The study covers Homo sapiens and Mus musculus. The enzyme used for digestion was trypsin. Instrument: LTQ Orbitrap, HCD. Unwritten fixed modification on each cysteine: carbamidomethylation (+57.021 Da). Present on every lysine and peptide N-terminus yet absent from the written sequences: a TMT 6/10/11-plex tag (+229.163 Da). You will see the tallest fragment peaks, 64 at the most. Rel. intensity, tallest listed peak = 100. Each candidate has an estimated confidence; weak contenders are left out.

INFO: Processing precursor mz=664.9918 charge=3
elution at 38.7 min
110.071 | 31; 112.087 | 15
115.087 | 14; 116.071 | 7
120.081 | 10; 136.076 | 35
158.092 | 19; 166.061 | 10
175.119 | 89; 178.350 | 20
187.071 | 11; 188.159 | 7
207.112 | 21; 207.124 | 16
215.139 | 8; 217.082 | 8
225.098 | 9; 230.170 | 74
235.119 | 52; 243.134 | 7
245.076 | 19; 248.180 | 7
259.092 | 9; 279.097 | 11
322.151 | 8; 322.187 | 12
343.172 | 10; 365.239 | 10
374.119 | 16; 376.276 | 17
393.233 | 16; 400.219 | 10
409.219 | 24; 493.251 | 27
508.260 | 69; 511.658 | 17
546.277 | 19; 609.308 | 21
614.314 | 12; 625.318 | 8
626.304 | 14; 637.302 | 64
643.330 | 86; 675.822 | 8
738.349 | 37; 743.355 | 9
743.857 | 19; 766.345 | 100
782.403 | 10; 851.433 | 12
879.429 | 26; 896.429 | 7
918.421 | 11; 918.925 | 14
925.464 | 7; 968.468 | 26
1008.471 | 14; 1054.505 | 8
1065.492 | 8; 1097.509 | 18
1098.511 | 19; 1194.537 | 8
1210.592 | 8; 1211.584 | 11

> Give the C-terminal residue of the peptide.
R = arginine.

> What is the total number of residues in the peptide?
It has 14 residues.

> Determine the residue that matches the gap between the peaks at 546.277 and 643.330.
The peaks are 97.053 apart, matching proline (P) with residue mass 97.053.

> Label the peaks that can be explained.
b4: 766.345
y1: 175.119
y5: 643.330
tag ion: 230.170
b2: 508.260
b3: 637.302
int PH: 235.119
a4: 738.349
immonium Y: 136.076
immonium H: 110.071
y8++: 493.251
b5: 879.429
y8-NH3: 968.468
y3: 409.219
a3: 609.308
int DE: 245.076
y9-NH3 isotope: 1098.511
y4: 546.277
y1-NH3: 158.092
y9-NH3: 1097.509
int PH-CO: 207.124
int DEE: 374.119
b1: 393.233
immonium R-NH3: 112.087
b6: 1008.471
y5-NH3: 626.304
y10++: 614.314
a5: 851.433
y2: 322.187
y10-NH3 isotope: 1211.584
int EG: 187.071
immonium F: 120.081
a1: 365.239
y6-NH3: 782.403
y6++: 400.219
int GER: 343.172
y12++: 743.355
int EE: 259.092
int HS: 225.098
b7: 1065.492
b9++: 675.822
y5-H2O: 625.318
b8: 1194.537
int DE-CO: 217.082
int PHS: 322.151
y10-NH3: 1210.592
int EL-CO: 215.139
int EL: 243.134

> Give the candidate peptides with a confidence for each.
YDEELEGERPHSFR (confidence 99%)

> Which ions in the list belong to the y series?
y1, y2, y3, y4, y5, y6, y8, y10 and y12.

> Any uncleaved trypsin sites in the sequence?
No missed cleavages.

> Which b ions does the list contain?
b1, b2, b3, b4, b5, b6, b7, b8 and b9.